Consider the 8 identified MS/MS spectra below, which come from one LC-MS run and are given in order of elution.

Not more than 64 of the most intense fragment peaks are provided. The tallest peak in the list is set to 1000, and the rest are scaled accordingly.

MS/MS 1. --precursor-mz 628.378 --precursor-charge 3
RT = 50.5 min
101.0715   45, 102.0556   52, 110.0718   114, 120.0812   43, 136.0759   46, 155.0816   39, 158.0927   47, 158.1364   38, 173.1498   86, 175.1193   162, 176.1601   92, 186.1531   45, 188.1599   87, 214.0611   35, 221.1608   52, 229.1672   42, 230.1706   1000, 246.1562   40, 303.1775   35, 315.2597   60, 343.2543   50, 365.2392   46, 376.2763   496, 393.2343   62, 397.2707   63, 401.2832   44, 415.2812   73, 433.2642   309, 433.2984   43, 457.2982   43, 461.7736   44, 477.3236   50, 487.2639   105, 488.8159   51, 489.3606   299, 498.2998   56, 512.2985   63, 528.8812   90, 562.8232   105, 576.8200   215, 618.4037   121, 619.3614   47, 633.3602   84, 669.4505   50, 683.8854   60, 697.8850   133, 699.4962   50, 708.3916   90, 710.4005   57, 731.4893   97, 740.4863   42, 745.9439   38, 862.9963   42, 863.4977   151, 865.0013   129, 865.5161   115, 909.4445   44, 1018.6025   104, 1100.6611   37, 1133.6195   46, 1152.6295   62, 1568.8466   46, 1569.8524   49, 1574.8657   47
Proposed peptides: {"[+229.1629]-YK[+229.1629]DGTELELK[+229.1629]": "near certain, 99%"}
Peaks accounted for:
| m/z | ion |
|---|---|
| 102.0556 | imm E |
| 136.0759 | imm Y |
| 230.1706 | tag ion |
| 365.2392 | a1 |
| 376.2763 | y1 |
| 393.2343 | b1 |
| 433.2642 | b3(2+) |
| 461.7736 | b4(2+) |
| 489.3606 | y2 |
| 512.2985 | b5(2+) |
| 576.8200 | b6(2+) |
| 618.4037 | y3 |
| 633.3602 | b7(2+) |
| 697.8850 | b8(2+) |
| 731.4893 | y4 |
| 745.9439 | y9(2+) |
| 865.5161 | b3 |
| 1018.6025 | y7 |
| 1133.6195 | y8 |
| 1152.6295 | b6 |

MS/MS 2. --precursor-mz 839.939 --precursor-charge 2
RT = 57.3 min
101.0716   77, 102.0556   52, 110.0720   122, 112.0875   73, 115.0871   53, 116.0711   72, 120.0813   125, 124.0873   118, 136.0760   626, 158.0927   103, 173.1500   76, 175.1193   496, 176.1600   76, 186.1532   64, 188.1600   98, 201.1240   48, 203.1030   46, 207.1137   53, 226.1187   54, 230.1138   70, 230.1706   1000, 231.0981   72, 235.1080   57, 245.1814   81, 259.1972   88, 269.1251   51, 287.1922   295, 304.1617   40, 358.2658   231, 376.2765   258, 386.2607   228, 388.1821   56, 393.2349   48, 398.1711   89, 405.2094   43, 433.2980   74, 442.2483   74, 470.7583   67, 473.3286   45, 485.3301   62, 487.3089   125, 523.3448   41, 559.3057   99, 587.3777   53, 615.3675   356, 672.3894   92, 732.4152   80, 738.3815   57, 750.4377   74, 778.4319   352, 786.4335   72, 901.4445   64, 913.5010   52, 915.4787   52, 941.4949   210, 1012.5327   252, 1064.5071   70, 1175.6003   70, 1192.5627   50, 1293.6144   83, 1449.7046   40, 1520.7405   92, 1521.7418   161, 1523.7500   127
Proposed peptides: {"[+229.1629]-GVTQYYAYVTER": "near certain, 99%"}
Peaks accounted for:
| m/z | ion |
|---|---|
| 101.0716 | imm Q |
| 102.0556 | imm E |
| 112.0875 | imm R-NH3 |
| 136.0760 | imm Y |
| 158.0927 | y1-NH3 |
| 175.1193 | y1 |
| 201.1240 | internal VT |
| 203.1030 | internal TE-CO |
| 207.1137 | internal YA-CO |
| 230.1138 | internal TQ |
| 230.1706 | tag ion |
| 231.0981 | internal TE |
| 235.1080 | internal YA |
| 259.1972 | a1 |
| 287.1922 | b1 |
| 304.1617 | y2 |
| 358.2658 | a2 |
| 386.2607 | b2 |
| 388.1821 | y3-NH3 |
| 398.1711 | internal YYA |
| 405.2094 | y3 |
| 487.3089 | b3 |
| 615.3675 | b4 |
| 738.3815 | y6 |
| 750.4377 | a5 |
| 778.4319 | b5 |
| 901.4445 | y7 |
| 913.5010 | a6 |
| 941.4949 | b6 |
| 1012.5327 | b7 |
| 1064.5071 | y8 |
| 1175.6003 | b8 |
| 1192.5627 | y9 |
| 1293.6144 | y10 |

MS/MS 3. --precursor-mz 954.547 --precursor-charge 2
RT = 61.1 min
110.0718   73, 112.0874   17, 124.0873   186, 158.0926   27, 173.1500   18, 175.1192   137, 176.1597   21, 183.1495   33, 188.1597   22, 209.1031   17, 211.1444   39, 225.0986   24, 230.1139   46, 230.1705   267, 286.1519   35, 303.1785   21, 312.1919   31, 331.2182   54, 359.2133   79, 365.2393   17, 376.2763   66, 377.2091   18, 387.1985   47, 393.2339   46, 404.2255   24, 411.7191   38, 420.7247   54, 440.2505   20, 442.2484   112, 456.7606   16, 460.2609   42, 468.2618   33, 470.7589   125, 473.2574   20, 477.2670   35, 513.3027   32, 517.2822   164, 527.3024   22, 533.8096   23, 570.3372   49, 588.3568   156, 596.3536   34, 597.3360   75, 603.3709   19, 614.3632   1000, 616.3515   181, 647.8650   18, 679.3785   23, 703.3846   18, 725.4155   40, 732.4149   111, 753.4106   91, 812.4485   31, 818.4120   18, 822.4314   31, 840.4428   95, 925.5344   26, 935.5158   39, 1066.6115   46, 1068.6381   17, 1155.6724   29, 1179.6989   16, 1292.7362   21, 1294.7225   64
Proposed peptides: {"[+229.1629]-ETGVHSLLIDPLTQR": "near certain, 99%"}
Peaks accounted for:
| m/z | ion |
|---|---|
| 110.0718 | imm H |
| 112.0874 | imm R-NH3 |
| 158.0926 | y1-NH3 |
| 175.1192 | y1 |
| 183.1495 | internal PL-CO |
| 211.1444 | internal PL |
| 225.0986 | internal HS |
| 230.1139 | internal TQ |
| 230.1705 | tag ion |
| 286.1519 | y2-NH3 |
| 303.1785 | y2 |
| 312.1919 | internal PLT |
| 331.2182 | a1 |
| 359.2133 | b1 |
| 387.1985 | y3-NH3 |
| 404.2255 | y3 |
| 440.2505 | internal PLTQ |
| 442.2484 | b2-H2O |
| 460.2609 | b2 |
| 468.2618 | b7-H2O(2+) |
| 477.2670 | b7(2+) |
| 517.2822 | b3 |
| 533.8096 | b8(2+) |
| 588.3568 | a4 |
| 596.3536 | y5-H2O |
| 597.3360 | y5-NH3 |
| 614.3632 | y5 |
| 616.3515 | b4 |
| 647.8650 | b10(2+) |
| 725.4155 | a5 |
| 753.4106 | b5 |
| 812.4485 | a6 |
| 822.4314 | b6-H2O |
| 840.4428 | b6 |
| 935.5158 | b7-H2O |
| 1066.6115 | b8 |
| 1068.6381 | y9 |
| 1155.6724 | y10 |
| 1179.6989 | b9 |
| 1292.7362 | y11 |
| 1294.7225 | b10 |

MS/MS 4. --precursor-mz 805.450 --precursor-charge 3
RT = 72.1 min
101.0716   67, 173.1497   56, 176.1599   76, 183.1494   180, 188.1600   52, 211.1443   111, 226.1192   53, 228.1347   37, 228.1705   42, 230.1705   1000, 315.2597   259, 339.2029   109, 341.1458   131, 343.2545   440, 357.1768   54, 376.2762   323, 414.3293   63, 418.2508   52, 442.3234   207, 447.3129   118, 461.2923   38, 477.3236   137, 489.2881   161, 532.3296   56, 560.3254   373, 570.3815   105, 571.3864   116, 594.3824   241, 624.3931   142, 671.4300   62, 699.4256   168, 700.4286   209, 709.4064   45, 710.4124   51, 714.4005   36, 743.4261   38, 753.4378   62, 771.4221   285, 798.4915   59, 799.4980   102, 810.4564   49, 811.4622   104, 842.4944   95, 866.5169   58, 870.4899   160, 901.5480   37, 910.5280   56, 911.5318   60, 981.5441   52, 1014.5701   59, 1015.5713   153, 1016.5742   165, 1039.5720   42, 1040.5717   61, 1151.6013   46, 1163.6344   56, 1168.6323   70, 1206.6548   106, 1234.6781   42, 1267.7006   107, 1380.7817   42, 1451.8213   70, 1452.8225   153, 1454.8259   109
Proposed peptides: {"[+229.1629]-TSAAPGGVPLQPQDLEFTK[+229.1629]": "near certain, 99%"}
Peaks accounted for:
| m/z | ion |
|---|---|
| 101.0716 | imm Q |
| 226.1192 | internal APG |
| 230.1705 | tag ion |
| 339.2029 | internal PLQ |
| 341.1458 | internal PQD |
| 357.1768 | internal QDL |
| 376.2762 | y1 |
| 418.2508 | b2 |
| 461.2923 | a3 |
| 477.3236 | y2 |
| 489.2881 | b3 |
| 532.3296 | a4 |
| 560.3254 | b4 |
| 624.3931 | y3 |
| 714.4005 | b6 |
| 743.4261 | a7 |
| 753.4378 | y4 |
| 771.4221 | b7 |
| 842.4944 | a8 |
| 866.5169 | y5 |
| 870.4899 | b8 |
| 981.5441 | y6 |
| 1206.6548 | y8 |
Apparently also in the isolation window: [+229.1629]-LVQEVTDFAK[+229.1629] (2+), giving b2 442.3234, y2 447.3129, b3 570.3815, y3 594.3824, b4 699.4256, y4 709.4064, b5 798.4915, y5 810.4564, b7 1014.5701

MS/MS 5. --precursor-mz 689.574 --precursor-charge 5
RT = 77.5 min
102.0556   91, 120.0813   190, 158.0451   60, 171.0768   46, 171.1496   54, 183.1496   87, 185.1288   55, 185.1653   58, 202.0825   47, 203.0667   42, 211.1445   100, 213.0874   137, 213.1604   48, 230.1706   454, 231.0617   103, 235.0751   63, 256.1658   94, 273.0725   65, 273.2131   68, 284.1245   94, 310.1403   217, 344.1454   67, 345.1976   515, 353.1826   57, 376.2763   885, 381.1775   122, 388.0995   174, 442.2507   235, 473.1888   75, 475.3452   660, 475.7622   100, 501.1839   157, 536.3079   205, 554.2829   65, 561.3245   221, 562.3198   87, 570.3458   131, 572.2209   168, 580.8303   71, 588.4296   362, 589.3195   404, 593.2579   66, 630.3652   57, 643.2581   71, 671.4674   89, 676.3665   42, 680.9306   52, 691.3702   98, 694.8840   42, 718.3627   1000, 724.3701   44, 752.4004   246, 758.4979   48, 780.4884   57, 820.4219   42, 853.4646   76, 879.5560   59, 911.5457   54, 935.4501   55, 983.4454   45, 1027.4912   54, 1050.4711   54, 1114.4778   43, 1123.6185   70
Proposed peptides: {"[+229.1629]-DPFEPPDAPDK[+229.1629]PIVEDVTSNSM[+15.9949]LVK[+229.1629]": "very likely, 90%"}
Peaks accounted for:
| m/z | ion |
|---|---|
| 102.0556 | imm E |
| 120.0813 | imm F |
| 183.1496 | internal PI-CO |
| 185.1653 | internal IV-CO |
| 202.0825 | internal SN |
| 211.1445 | internal PI |
| 213.0874 | internal PD |
| 213.1604 | internal IV |
| 230.1706 | tag ion |
| 235.0751 | internal SM[+15.9949] |
| 284.1245 | internal PDA |
| 310.1403 | internal PPD |
| 344.1454 | internal VED |
| 345.1976 | b1 |
| 376.2763 | y1 |
| 381.1775 | internal PPDA |
| 442.2507 | b2 |
| 475.3452 | y2 |
| 554.2829 | internal PIVED |
| 561.3245 | a3 |
| 570.3458 | internal PDK[+229.1629] |
| 588.4296 | y3 |
| 589.3195 | b3 |
| 593.2579 | internal PPDAPD |
| 671.4674 | y4-CH4SO |
| 718.3627 | b4 |
| 758.4979 | y5-CH4SO |
| 780.4884 | internal PDK[+229.1629]PI |
| 853.4646 | internal PDAPDK[+229.1629] |
| 879.5560 | internal PDK[+229.1629]PIV |
| 1027.4912 | b7 |

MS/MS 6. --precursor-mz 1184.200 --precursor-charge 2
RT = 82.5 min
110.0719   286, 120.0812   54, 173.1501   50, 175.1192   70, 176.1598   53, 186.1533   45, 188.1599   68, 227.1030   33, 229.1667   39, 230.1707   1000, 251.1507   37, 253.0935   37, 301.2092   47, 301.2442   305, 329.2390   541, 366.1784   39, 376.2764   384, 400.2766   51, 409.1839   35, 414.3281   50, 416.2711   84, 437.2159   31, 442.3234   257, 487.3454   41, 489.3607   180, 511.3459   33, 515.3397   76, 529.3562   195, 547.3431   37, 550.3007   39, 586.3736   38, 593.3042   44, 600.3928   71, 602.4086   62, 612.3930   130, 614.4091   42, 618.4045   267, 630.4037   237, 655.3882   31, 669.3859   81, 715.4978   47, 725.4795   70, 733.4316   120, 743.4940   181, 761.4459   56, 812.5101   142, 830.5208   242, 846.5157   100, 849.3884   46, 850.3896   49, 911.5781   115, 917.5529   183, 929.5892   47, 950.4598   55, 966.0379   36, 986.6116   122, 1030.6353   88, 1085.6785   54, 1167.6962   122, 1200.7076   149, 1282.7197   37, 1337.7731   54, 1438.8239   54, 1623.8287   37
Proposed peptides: {"[+229.1629]-VISTLSVGVDHLALDEIK[+229.1629]": "near certain, 99%"}
Peaks accounted for:
| m/z | ion |
|---|---|
| 110.0719 | imm H |
| 230.1707 | tag ion |
| 251.1507 | internal HL |
| 253.0935 | internal DH |
| 301.2442 | a1 |
| 329.2390 | b1 |
| 366.1784 | internal DHL |
| 376.2764 | y1 |
| 409.1839 | internal GVDH |
| 414.3281 | a2 |
| 437.2159 | internal DHLA |
| 442.3234 | b2 |
| 489.3607 | y2 |
| 511.3459 | b3-H2O |
| 529.3562 | b3 |
| 600.3928 | y3-H2O |
| 602.4086 | a4 |
| 612.3930 | b4-H2O |
| 618.4045 | y3 |
| 630.4037 | b4 |
| 669.3859 | b11(2+) |
| 715.4978 | a5 |
| 725.4795 | b5-H2O |
| 733.4316 | y4 |
| 743.4940 | b5 |
| 761.4459 | b13(2+) |
| 812.5101 | b6-H2O |
| 830.5208 | b6 |
| 846.5157 | y5 |
| 911.5781 | b7-H2O |
| 917.5529 | y6 |
| 929.5892 | b7 |
| 986.6116 | b8 |
| 1030.6353 | y7 |
| 1085.6785 | b9 |
| 1167.6962 | y8 |
| 1200.7076 | b10 |
| 1282.7197 | y9 |
| 1337.7731 | b11 |
| 1438.8239 | y11 |

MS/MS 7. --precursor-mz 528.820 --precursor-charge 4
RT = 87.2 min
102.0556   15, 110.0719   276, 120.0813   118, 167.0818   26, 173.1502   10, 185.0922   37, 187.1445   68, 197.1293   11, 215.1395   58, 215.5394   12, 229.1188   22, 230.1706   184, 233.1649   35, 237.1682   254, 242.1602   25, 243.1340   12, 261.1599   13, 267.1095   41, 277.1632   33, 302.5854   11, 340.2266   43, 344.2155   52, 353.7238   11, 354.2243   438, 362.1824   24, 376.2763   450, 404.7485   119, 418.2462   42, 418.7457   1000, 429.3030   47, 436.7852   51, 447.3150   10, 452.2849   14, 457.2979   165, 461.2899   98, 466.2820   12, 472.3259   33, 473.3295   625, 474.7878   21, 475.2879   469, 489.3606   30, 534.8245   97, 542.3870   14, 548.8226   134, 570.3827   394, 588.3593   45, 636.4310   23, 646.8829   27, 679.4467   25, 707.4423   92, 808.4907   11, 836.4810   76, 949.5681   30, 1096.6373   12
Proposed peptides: {"[+229.1629]-NIIHELFLTTLDPK[+229.1629]": "near certain, 99%"}
Peaks accounted for:
| m/z | ion |
|---|---|
| 102.0556 | imm E |
| 110.0719 | imm H |
| 120.0813 | imm F |
| 187.1445 | internal LT-CO |
| 197.1293 | internal LT-H2O |
| 215.1395 | internal LT |
| 229.1188 | internal LD |
| 230.1706 | tag ion |
| 233.1649 | internal LF-CO |
| 237.1682 | y2(2+) |
| 243.1340 | internal EL |
| 261.1599 | internal LF |
| 267.1095 | internal HE |
| 344.2155 | b1 |
| 354.2243 | b4(2+) |
| 376.2763 | y1 |
| 418.7457 | b5(2+) |
| 429.3030 | a2 |
| 457.2979 | b2 |
| 466.2820 | b6-H2O(2+) |
| 473.3295 | y2 |
| 475.2879 | b6(2+) |
| 542.3870 | a3 |
| 548.8226 | b7(2+) |
| 570.3827 | b3 |
| 588.3593 | y3 |
| 646.8829 | b9-H2O(2+) |
| 679.4467 | a4 |
| 707.4423 | b4 |
| 808.4907 | a5 |
| 836.4810 | b5 |
| 949.5681 | b6 |
| 1096.6373 | b7 |

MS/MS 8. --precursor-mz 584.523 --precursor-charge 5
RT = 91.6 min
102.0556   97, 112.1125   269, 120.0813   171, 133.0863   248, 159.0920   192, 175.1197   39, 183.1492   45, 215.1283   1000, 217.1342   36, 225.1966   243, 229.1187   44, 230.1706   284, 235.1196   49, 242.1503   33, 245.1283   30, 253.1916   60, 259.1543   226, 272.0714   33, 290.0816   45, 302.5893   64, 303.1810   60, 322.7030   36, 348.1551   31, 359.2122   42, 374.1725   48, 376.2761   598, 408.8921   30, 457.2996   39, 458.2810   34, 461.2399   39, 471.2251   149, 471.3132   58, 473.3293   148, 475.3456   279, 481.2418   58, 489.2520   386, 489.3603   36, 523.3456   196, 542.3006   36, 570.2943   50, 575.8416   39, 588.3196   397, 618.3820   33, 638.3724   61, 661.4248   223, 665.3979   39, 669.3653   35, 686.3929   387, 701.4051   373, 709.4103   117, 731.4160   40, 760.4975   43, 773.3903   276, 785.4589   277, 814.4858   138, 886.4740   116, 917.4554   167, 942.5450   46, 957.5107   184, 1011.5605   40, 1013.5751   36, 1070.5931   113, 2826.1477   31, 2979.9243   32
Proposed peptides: {"[+229.1629]-GSDVILQC[+57.0215]EISGTPPFEVVWVK[+229.1629]": "very likely, 90%"}
Peaks accounted for:
| m/z | ion |
|---|---|
| 102.0556 | imm E |
| 120.0813 | imm F |
| 159.0920 | imm W |
| 230.1706 | tag ion |
| 322.7030 | y3-NH3(2+) |
| 374.1725 | internal PFE |
| 376.2761 | y1 |
| 471.2251 | internal PPFE |
| 475.3456 | y2 |
| 489.2520 | b3 |
| 570.2943 | internal PPFEV |
| 588.3196 | b4 |
| 661.4248 | y3 |
| 665.3979 | y9(2+) |
| 669.3653 | internal PPFEVV |
| 701.4051 | b5 |
| 760.4975 | y4 |
| 814.4858 | b6 |
| 942.5450 | b7 |

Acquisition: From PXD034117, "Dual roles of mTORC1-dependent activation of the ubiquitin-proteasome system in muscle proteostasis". The sample under study is from Mus musculus. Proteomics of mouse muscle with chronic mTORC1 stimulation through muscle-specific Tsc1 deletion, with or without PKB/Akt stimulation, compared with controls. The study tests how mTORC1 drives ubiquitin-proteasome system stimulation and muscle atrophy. Recorded for this sample: material: skeletal muscle. Peptides were produced with trypsin as the protease. The instrument in this experiment was Q Exactive HF.